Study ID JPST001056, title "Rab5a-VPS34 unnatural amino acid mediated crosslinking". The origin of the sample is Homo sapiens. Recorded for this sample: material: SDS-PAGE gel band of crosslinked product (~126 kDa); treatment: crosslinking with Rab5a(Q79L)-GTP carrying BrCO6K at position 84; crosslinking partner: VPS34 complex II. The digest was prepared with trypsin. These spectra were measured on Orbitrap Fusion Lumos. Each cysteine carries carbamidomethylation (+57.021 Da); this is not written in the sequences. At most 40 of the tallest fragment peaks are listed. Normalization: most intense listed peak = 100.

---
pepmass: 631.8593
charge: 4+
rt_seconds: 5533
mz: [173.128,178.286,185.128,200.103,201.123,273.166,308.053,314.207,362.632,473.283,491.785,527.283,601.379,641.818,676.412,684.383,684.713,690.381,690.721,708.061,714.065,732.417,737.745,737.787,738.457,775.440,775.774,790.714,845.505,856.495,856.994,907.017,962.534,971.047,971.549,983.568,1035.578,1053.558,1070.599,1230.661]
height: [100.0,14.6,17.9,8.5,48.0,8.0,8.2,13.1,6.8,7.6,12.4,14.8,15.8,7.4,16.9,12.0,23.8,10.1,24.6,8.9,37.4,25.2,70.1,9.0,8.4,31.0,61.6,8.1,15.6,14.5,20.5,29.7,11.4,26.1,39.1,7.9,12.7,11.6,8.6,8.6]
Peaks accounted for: 473.283 y4 | 601.379 y5 | 732.417 y6 | 845.505 y7 | 491.785 y8++ | 856.495 y14++ | 907.017 y15++ | 971.047 y16++ | 690.381 y17+++ | 1070.599 y18++ | 714.065 y18+++ | 737.745 y19+++ | 775.440 y20+++ | 201.123 b2 | 314.207 b3 | 962.534 b17++ | 684.713 b18+++ | 173.128 a2 | 185.128 int. LA | 200.103 int. AQ | 690.721 y17+++ isotope | 775.774 y20+++ isotope | 856.994 y14++ isotope | 971.549 y16++ isotope
Peptide call: SLLAAQQTFVDRLVHLMKAVQR (prob. 0.99)
Calculated monoisotopic mass: 2523.4108 Da | Precursor mass error: -1.1 ppm | Matched intensity: 80% | Bonds covered: 12 of 21 | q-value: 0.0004 | Measured neutral mass: 2523.408 Da